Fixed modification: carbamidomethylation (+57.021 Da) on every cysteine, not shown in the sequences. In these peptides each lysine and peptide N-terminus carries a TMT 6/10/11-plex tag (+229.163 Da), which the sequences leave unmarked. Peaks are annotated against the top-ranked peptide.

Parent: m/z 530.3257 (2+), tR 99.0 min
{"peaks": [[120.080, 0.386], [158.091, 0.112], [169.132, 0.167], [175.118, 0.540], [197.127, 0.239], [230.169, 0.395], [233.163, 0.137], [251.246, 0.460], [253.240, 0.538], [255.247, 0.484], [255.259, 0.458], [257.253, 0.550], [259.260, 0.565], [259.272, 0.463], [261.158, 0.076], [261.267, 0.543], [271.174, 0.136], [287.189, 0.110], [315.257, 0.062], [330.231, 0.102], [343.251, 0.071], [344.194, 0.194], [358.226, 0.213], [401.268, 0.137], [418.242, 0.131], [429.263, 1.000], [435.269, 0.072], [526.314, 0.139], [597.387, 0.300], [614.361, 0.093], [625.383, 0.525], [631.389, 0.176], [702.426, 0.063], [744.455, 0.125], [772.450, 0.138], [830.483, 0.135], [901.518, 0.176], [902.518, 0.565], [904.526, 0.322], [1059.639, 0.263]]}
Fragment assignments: 120.080: imm. F, 158.091: y1-17, 175.118: y1, 230.169: intact tag, 271.174: y2-17, 287.189: b1, 330.231: a2, 344.194: int PVF, 358.226: b2, 401.268: a3, 418.242: y3-17, 429.263: b3, 435.269: y3, 526.314: b4, 597.387: a5, 614.361: y5-17, 625.383: b5, 631.389: y5, 702.426: y6, 744.455: a6, 772.450: b6, 1059.639: prec
Hits:
1) GAAPVFLR | 99%
Modified residues: only the fixed ones
Elemental formula: C47[13C]4H83N12[15N]O11
Calculated mass: 1058.6440 Da
Precursor error: -6.7 ppm
Share of listed intensity explained: 47%
Backbone bonds with an ion: 7 of 7
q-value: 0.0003
Protein's organism: Mytilus galloprovincialis
Observed mass: 1058.637 Da
Residues the ladder does not order: none

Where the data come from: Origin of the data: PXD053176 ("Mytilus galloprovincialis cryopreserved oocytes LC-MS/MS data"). Sample from Mytilus galloprovincialis. Sample conditions: material: oocytes; multiplexed conditions: seawater control, DMSO 1.5 M, ethylene glycol 1.5 M, each cryoprotectant with flash freezing or monitored slow freezing; fraction: 7. The digesting enzyme was trypsin. The measurements were made on LTQ Orbitrap Elite.